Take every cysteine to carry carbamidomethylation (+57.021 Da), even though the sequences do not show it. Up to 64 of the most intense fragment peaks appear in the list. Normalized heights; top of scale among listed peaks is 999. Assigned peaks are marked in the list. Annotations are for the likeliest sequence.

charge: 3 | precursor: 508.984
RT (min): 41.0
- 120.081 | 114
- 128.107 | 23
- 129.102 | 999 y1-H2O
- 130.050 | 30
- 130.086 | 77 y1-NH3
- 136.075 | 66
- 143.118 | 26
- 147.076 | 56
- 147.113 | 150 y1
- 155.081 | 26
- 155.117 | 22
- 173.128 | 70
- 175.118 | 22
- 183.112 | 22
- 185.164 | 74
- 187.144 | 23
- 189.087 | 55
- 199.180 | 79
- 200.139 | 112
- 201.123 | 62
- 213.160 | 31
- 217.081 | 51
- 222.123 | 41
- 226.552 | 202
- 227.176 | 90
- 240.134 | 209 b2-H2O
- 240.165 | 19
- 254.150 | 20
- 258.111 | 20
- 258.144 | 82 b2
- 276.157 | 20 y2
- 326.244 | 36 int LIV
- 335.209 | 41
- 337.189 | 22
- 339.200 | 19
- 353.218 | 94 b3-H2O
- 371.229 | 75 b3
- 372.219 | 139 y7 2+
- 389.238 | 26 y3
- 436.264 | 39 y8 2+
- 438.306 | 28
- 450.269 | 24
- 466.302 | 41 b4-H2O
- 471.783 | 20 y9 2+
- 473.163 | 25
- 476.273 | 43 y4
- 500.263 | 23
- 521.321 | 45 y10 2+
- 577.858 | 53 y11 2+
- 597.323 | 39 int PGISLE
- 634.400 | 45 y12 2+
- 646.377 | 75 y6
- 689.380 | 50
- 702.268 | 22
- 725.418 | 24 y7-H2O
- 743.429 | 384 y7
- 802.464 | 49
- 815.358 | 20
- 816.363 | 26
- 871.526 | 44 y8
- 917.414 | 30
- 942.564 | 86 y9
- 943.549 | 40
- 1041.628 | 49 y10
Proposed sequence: EKLIVAKPGISLEK, confident, 99%
Modified residues: none
Calculated monoisotopic mass: 1523.9287 Da
Bond coverage: 11 of 13
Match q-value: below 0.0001
Protein match: Inosine-5'-monophosphate dehydrogenase (guaB, H9UAF1)
Species: Fervidobacterium pennivorans

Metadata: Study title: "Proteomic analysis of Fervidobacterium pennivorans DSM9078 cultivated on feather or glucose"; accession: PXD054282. The material is from Fervidobacterium pennivorans DSM 9078. Sample details: strain: DSM 9078; genome: CP003260. Protease: trypsin. Data were collected on Orbitrap Exploris 480.